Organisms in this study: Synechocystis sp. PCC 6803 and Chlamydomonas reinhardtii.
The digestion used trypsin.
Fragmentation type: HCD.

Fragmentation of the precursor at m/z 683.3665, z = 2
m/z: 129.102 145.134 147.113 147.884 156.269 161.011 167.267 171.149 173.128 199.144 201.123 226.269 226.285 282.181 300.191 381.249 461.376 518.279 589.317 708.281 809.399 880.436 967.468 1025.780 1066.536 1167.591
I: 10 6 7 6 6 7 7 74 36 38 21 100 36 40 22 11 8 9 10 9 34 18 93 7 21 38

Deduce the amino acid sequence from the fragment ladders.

Since the precursor at m/z 683.3665 has charge 2+, its neutral mass is 1364.718 Da.

y ladder (C-terminus first), start = water + proton (19.018):
y1 147.113: +128.095 = K
y ion 518.279: +371.166 = unidentified residues
y ion 589.317: +71.038 = A
y ion 809.399: +220.082 = a gap consistent with G + Y
y ion 880.436: +71.037 = A
y ion 967.468: +87.032 = S
y ion 1066.536: +99.068 = V
y ion 1167.591: +101.055 = T
Gap from the last y ion to MH+: 198.13 = maybe V + V

b ladder, read from the N-terminal end, beginning with a proton (1.007):
b2 199.144: +198.137 = maybe V + V
b3 300.191: +101.047 = T

Putting the steps together: [198.137]TVSA[220.082]A[371.166]K. This is not a full sequence.

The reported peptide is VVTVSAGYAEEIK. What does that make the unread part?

VV weighs 198.137, for the gap of 198.137.
GY weighs 220.085, for the gap of 220.082.
EEI weighs 371.169, for the gap of 371.166.
Whole peptide: calculated 1364.719 Da, measured 1364.718.

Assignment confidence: very high, 99%
Matched peaks: {"y1": 147.113, "y4": 518.279, "y5": 589.317, "y7": 809.399, "y8": 880.436, "y9": 967.468, "y10": 1066.536, "y11": 1167.591, "b2": 199.144, "b3": 300.191, "y1-H2O": 129.102, "b3-H2O": 282.181, "b4-H2O": 381.249, "a2": 171.149, "int VT-CO": 173.128, "int VT": 201.123}